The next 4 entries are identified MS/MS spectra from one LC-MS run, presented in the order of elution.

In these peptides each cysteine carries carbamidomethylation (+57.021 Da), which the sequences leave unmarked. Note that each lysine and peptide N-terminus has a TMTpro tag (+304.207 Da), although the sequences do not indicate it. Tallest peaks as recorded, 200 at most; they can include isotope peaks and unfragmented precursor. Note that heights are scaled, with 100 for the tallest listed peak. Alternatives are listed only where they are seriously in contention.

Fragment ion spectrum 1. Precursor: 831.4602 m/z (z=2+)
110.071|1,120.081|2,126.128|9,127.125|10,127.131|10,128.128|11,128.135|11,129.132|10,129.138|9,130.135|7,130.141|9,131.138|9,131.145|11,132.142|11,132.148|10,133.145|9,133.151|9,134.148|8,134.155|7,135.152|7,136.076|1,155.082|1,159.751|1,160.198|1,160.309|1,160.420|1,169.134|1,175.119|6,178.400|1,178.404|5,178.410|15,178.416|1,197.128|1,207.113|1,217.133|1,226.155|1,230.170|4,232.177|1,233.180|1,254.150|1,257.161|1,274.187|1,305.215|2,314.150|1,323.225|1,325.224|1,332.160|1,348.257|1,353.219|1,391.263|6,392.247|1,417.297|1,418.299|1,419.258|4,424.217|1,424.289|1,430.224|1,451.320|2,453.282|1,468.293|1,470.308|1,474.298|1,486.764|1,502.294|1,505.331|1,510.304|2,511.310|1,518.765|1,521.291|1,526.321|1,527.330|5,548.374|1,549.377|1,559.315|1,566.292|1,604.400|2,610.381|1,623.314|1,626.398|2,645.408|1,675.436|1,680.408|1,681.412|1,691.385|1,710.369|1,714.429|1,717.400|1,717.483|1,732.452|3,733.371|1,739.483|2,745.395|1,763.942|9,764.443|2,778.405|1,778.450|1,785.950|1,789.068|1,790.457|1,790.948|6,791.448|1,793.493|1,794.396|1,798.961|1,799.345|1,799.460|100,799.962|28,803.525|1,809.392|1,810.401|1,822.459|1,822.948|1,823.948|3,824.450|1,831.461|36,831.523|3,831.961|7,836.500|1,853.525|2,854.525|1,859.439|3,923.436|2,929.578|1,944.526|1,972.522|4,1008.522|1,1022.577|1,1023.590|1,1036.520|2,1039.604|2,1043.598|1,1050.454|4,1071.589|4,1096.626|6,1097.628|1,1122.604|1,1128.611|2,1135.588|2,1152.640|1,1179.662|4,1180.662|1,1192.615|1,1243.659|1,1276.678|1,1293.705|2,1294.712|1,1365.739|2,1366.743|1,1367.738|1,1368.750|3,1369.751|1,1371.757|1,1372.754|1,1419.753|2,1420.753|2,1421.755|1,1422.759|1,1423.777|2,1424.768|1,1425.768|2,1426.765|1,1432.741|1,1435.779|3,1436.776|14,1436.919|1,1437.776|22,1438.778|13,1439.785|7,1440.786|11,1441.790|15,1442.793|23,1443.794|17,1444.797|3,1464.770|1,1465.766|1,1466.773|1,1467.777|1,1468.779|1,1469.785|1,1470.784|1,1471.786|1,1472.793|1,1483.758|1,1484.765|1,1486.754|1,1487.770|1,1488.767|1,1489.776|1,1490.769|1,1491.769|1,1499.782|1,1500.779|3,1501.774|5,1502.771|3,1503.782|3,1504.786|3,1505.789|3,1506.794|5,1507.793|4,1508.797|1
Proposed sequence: NM[Oxidation]GWNLVGPVVR - fairly confident
Modifications: oxidation on M2
Mass error: +0.9 ppm
Matched intensity: 58%
Cleavages seen: 10 of 11
Taxon: Homo sapiens
Neutral mass: 1660.906 Da
Annotated peaks:
126.13 → tag reporter
127.13 → tag reporter
127.13 → tag reporter
128.13 → tag reporter
128.14 → tag reporter
129.13 → tag reporter
129.14 → tag reporter
130.14 → tag reporter
130.14 → tag reporter
131.14 → tag reporter
131.15 → tag reporter
132.14 → tag reporter
132.15 → tag reporter
133.15 → tag reporter
133.15 → tag reporter
134.15 → tag reporter
134.16 → tag reporter
135.15 → tag reporter
175.12 → y1
257.16 → y2-NH3
274.19 → y2
305.22 → intact tag
391.26 → a1
419.26 → b1
453.28 → y4-NH3
470.31 → y4
502.29 → b2-CH4SO
510.30 → y5-NH3
511.31 → y5-NH3 isotope
527.33 → y5
559.32 → b3-CH4SO
566.29 → b2
623.31 → b3
626.40 → y6
739.48 → y7
745.40 → b4-CH4SO
799.46 → precursor-CH4SO^2
799.96 → precursor-CH4SO^2 isotope
809.39 → b4
810.40 → b4 isotope
822.46 → precursor-H2O^2
822.95 → precursor-NH3^2
831.46 → precursor^2
831.96 → precursor^2 isotope
836.50 → y8-NH3
853.53 → y8
854.53 → y8 isotope
859.44 → b5-CH4SO
923.44 → b5
972.52 → b6-CH4SO
1008.52 → a6
1022.58 → y9-NH3
1036.52 → b6
1039.60 → y9
1071.59 → b7-CH4SO
1096.63 → y10
1097.63 → y10 isotope
1128.61 → b8-CH4SO
1135.59 → b7
1179.66 → y11-CH4SO
1180.66 → y11-CH4SO isotope
1192.62 → b8
1243.66 → y11
1469.79 → b11-H2O
1470.78 → b11-H2O isotope
1471.79 → b11-H2O 2nd isotope
1472.79 → b11-H2O 3rd isotope

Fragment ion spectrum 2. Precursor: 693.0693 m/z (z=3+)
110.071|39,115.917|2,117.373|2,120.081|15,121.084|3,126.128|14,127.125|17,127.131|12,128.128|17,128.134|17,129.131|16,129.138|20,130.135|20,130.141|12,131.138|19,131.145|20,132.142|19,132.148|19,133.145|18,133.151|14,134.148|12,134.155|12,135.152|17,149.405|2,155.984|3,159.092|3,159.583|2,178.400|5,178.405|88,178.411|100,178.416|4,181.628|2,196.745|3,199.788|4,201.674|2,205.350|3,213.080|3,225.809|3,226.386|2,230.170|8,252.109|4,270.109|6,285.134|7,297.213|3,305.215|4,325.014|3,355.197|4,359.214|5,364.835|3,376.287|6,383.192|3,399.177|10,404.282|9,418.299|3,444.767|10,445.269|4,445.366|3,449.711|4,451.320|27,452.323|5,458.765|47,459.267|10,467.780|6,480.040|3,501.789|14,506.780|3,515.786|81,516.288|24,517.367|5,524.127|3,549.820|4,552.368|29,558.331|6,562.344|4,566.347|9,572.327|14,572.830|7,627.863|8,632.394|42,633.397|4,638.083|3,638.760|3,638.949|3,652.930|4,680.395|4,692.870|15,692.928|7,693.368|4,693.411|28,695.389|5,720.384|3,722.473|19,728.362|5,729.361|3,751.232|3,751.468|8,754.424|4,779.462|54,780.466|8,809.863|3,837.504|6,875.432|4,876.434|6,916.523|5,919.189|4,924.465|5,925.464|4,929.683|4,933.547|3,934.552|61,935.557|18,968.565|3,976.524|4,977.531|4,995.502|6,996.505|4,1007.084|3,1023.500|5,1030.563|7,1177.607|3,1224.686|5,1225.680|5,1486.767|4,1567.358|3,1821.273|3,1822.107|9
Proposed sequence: VLDFHNLPDGITK - confident
Modifications: only the fixed ones
Mass error: -0.2 ppm
Matched intensity: 63%
Cleavages seen: 11 of 12
Taxon: Homo sapiens
Neutral mass: 2076.186 Da
Annotated peaks:
110.07 → imm H
120.08 → imm F
121.08 → imm F isotope
126.13 → tag reporter
127.13 → tag reporter
127.13 → tag reporter
128.13 → tag reporter
128.13 → tag reporter
129.13 → tag reporter
129.14 → tag reporter
130.14 → tag reporter
130.14 → tag reporter
131.14 → tag reporter
131.15 → tag reporter
132.14 → tag reporter
132.15 → tag reporter
133.15 → tag reporter
133.15 → tag reporter
134.15 → tag reporter
134.16 → tag reporter
135.15 → tag reporter
252.11 → int(HN)
270.11 → int(PDG)
285.13 → int(FH)
305.22 → intact tag
376.29 → a1
383.19 → int(LPDG)
399.18 → int(FHN)
404.28 → b1
451.32 → y1
452.32 → y1 isotope
458.77 → b5^2
459.27 → b5^2 isotope
467.78 → y6^2
506.78 → b6-H2O^2
515.79 → b6^2
516.29 → b6^2 isotope
517.37 → b2
552.37 → y2
572.33 → b7^2
572.83 → b7^2 isotope
632.39 → b3
633.40 → b3 isotope
722.47 → y4
751.47 → a4
779.46 → b4
780.47 → b4 isotope
837.50 → y5
916.52 → b5
934.55 → y6
935.56 → y6 isotope
1030.56 → b6

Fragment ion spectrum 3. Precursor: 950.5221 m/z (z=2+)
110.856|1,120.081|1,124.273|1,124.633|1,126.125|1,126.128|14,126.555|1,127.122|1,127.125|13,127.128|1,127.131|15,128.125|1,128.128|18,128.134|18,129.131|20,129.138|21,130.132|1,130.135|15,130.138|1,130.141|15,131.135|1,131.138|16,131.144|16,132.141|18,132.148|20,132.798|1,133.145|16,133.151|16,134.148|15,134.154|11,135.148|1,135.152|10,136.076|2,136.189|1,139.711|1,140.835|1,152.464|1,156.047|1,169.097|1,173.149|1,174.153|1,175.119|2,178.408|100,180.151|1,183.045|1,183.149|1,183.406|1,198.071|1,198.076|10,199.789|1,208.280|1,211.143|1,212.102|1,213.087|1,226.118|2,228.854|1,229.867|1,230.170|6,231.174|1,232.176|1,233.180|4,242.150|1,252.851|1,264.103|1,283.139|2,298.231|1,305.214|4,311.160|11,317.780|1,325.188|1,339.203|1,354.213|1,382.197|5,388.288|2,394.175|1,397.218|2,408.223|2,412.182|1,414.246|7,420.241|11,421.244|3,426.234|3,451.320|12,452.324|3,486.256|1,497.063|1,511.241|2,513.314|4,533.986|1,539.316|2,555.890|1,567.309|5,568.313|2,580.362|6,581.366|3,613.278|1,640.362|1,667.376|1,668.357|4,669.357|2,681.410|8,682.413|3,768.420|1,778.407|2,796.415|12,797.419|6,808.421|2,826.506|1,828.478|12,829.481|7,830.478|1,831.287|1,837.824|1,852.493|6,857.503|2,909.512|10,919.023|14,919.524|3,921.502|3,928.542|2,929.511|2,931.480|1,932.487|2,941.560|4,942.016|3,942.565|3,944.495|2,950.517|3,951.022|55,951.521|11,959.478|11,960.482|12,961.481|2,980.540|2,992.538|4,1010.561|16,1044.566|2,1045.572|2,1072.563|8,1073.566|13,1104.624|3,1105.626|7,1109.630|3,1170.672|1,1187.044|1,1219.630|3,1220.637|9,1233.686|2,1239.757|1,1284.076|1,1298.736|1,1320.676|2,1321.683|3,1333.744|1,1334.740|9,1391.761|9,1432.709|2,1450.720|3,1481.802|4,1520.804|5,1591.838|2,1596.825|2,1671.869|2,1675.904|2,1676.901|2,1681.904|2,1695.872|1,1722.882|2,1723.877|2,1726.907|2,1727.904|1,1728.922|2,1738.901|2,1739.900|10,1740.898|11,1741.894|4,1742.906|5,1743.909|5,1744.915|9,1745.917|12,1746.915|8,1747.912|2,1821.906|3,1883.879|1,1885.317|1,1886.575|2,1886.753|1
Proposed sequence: DFTQYIFTEK - confident
Modifications: only the fixed ones
Mass error: +1.1 ppm
Matched intensity: 48%
Cleavages seen: 9 of 9
Taxon: Homo sapiens
Neutral mass: 1899.030 Da
Annotated peaks:
120.08 → imm F
126.13 → tag reporter
126.13 → tag reporter
127.12 → tag reporter
127.13 → tag reporter
127.13 → tag reporter
127.13 → tag reporter
128.13 → tag reporter
128.13 → tag reporter
128.13 → tag reporter
129.13 → tag reporter
129.14 → tag reporter
130.13 → tag reporter
130.14 → tag reporter
130.14 → tag reporter
130.14 → tag reporter
131.14 → tag reporter
131.14 → tag reporter
131.14 → tag reporter
132.14 → tag reporter
132.15 → tag reporter
133.15 → tag reporter
133.15 → tag reporter
134.15 → tag reporter
134.15 → tag reporter
135.15 → tag reporter
135.15 → tag reporter
136.08 → imm Y
305.21 → intact tag
420.24 → b1
421.24 → b1 isotope
451.32 → y1
452.32 → y1 isotope
539.32 → a2
567.31 → b2
568.31 → b2 isotope
580.36 → y2
581.37 → y2 isotope
640.36 → a3
667.38 → y8^2
668.36 → b3
669.36 → b3 isotope
681.41 → y3
682.41 → y3 isotope
768.42 → a4
778.41 → b4-H2O
796.42 → b4
797.42 → b4 isotope
828.48 → y4
829.48 → y4 isotope
830.48 → y4 2nd isotope
931.48 → a5
941.56 → y5
942.02 → precursor-NH3^2
942.57 → y5 isotope
950.52 → precursor^2
959.48 → b5
960.48 → b5 isotope
961.48 → b5 2nd isotope
1044.57 → a6
1045.57 → a6 isotope
1072.56 → b6
1104.62 → y6
1219.63 → b7
1320.68 → b8
1321.68 → b8 isotope

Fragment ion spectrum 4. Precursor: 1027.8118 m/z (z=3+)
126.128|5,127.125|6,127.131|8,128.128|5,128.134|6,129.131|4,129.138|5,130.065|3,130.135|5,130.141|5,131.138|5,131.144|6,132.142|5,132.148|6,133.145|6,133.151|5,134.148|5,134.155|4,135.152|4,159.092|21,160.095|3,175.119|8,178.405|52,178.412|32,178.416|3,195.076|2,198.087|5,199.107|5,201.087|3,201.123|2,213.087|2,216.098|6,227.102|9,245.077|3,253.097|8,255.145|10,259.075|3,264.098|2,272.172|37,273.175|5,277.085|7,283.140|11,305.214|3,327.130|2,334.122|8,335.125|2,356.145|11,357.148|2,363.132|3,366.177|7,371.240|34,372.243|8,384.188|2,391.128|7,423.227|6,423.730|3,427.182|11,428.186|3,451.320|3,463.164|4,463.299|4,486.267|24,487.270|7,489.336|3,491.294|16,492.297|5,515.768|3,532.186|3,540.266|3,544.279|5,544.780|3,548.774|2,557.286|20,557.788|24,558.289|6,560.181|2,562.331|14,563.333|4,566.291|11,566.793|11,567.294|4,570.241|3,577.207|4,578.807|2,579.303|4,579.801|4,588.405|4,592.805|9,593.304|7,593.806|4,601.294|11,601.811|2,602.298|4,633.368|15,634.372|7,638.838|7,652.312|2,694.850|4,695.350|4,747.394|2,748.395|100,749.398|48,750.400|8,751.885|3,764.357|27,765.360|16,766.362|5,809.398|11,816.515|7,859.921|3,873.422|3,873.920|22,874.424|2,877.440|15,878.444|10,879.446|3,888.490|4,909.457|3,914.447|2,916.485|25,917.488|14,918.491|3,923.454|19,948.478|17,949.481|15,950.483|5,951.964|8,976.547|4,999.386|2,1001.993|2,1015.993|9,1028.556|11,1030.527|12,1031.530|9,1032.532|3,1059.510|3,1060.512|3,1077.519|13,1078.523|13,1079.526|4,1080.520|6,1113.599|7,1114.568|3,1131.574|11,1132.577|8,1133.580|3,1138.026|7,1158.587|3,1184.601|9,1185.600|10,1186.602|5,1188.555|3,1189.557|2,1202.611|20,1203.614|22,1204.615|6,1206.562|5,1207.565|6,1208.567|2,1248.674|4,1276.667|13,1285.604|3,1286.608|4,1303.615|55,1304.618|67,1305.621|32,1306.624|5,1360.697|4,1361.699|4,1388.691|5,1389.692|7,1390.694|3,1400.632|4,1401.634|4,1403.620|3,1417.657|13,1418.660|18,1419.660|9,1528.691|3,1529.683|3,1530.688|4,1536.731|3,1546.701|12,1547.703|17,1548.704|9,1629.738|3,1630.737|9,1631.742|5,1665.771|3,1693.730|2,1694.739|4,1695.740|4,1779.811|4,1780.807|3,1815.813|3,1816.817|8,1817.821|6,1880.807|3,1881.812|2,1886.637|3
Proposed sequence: WAADPANTAWM[Oxidation]ENPEEAIYDDVPR - confident
Modifications: oxidation on M11
Mass error: -0.4 ppm
Matched intensity: 71%
Cleavages seen: 22 of 23
Taxon: Homo sapiens
Neutral mass: 3080.414 Da
Annotated peaks:
126.13 → tag reporter
127.13 → tag reporter
127.13 → tag reporter
128.13 → tag reporter
128.13 → tag reporter
129.13 → tag reporter
129.14 → tag reporter
130.14 → tag reporter
130.14 → tag reporter
131.14 → tag reporter
131.14 → tag reporter
132.14 → tag reporter
132.15 → tag reporter
133.15 → tag reporter
133.15 → tag reporter
134.15 → tag reporter
134.16 → tag reporter
135.15 → tag reporter
159.09 → imm W
160.10 → imm W isotope
175.12 → y1
198.09 → int(NT-H2O)
199.11 → int(PE-CO)
201.09 → int(EA)
213.09 → int(DP)
216.10 → int(NT)
227.10 → int(PE)
255.15 → y2-NH3
259.08 → int(M[Oxidation]E-H2O)
272.17 → y2
273.18 → y2 isotope
277.09 → int(M[Oxidation]E)
283.14 → int(PAN)
305.21 → intact tag
334.12 → int(WM[Oxidation])
335.13 → int(WM[Oxidation]) isotope
356.15 → int(PEE)
357.15 → int(PEE) isotope
371.24 → y3
372.24 → y3 isotope
384.19 → int(PANT)
391.13 → int(M[Oxidation]EN)
427.18 → int(PEEA)
428.19 → int(PEEA) isotope
463.16 → int(WM[Oxidation]E)
463.30 → a1
486.27 → y4
487.27 → y4 isotope
491.29 → b1
492.30 → b1 isotope
540.27 → int(PEEAI)
562.33 → b2
563.33 → b2 isotope
577.21 → int(WM[Oxidation]EN)
601.29 → y5
602.30 → y5 isotope
633.37 → b3
634.37 → b3 isotope
652.31 → y11^2
748.40 → b4
749.40 → b4 isotope
750.40 → b4 2nd isotope
764.36 → y6
765.36 → y6 isotope
766.36 → y6 2nd isotope
877.44 → y7
878.44 → y7 isotope
879.45 → y7 2nd isotope
888.49 → a6
916.49 → b6
917.49 → b6 isotope
918.49 → b6 2nd isotope
948.48 → y8
949.48 → y8 isotope
950.48 → y8 2nd isotope
1030.53 → b7
1031.53 → b7 isotope
1032.53 → b7 2nd isotope
1059.51 → y9-H2O
1060.51 → y9-H2O isotope
1077.52 → y9
1078.52 → y9 isotope
1079.53 → y9 2nd isotope
1131.57 → b8
1132.58 → b8 isotope
1133.58 → b8 2nd isotope
1184.60 → b9-H2O
1185.60 → b9-H2O isotope
1186.60 → b9-H2O 2nd isotope
1188.56 → y10-H2O
1189.56 → y10-H2O isotope
1202.61 → b9
1203.61 → b9 isotope
1204.62 → b9 2nd isotope
1206.56 → y10
1207.57 → y10 isotope
1208.57 → y10 2nd isotope
1285.60 → y11-H2O
1286.61 → y11-H2O isotope
1303.62 → y11
1304.62 → y11 isotope
1305.62 → y11 2nd isotope
1306.62 → y11 3rd isotope
1360.70 → a10
1361.70 → a10 isotope
1388.69 → b10
1389.69 → b10 isotope
1390.69 → b10 2nd isotope
1400.63 → y12-NH3
1401.63 → y12-NH3 isotope
1417.66 → y12
1418.66 → y12 isotope
1419.66 → y12 2nd isotope
1528.69 → y13-H2O
1529.68 → y13-H2O isotope
1530.69 → y13-H2O 2nd isotope
1546.70 → y13
1547.70 → y13 isotope
1548.70 → y13 2nd isotope
1629.74 → y14-CH4SO
1693.73 → y14
1694.74 → y14 isotope
1695.74 → y14 2nd isotope
1815.81 → y15-CH4SO

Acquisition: The analysed material came from Homo sapiens. Experimental condition: strain: HCT116; material: cell lysate; extract: soluble fraction after 48-58 °C heat gradient; multiplexed treatments: water control, O-acetyl-ADP-ribose, ADP-ribose, nicotinamide, NAD, AMP (1 mM each). Enzyme: trypsin. MS2 spectra: HCD, acquired on Orbitrap Fusion Lumos.